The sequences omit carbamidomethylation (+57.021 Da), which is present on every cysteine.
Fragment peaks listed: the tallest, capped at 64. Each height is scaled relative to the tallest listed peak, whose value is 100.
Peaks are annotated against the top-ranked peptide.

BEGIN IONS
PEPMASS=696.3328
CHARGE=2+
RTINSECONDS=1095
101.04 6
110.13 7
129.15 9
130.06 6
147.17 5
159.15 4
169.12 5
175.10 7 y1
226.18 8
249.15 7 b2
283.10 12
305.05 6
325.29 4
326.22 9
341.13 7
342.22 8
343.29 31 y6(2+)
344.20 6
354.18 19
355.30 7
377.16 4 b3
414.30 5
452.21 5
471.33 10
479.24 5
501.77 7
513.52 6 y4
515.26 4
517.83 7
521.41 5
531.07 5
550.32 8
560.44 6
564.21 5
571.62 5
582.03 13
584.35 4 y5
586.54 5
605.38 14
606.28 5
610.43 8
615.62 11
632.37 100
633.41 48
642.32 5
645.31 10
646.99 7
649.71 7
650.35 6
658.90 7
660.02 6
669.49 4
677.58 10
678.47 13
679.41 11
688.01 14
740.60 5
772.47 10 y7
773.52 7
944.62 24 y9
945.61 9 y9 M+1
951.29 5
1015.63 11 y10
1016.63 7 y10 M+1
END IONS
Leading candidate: M[+15.9949]TQAGDSTAPQLR, very likely
Elemental formula: C55H94N18O22S
Monoisotopic mass: 1390.6511 Da
Precursor mass error: -0.0 ppm
Share of listed intensity explained: 19%
Bond coverage: 8 of 12
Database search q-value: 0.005
Source protein: Cysteine repeat modular protein B (TGRH88_015880, A0A7J6KC99)
Residues: 7166-7178
Organism: Toxoplasma gondii

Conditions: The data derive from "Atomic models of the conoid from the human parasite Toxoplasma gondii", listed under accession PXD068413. The specimen is from Toxoplasma gondii. Proteins were digested with trypsin. The peptides were measured on Orbitrap Eclipse. The fragment scans are low resolution (about ±0.5 m/z).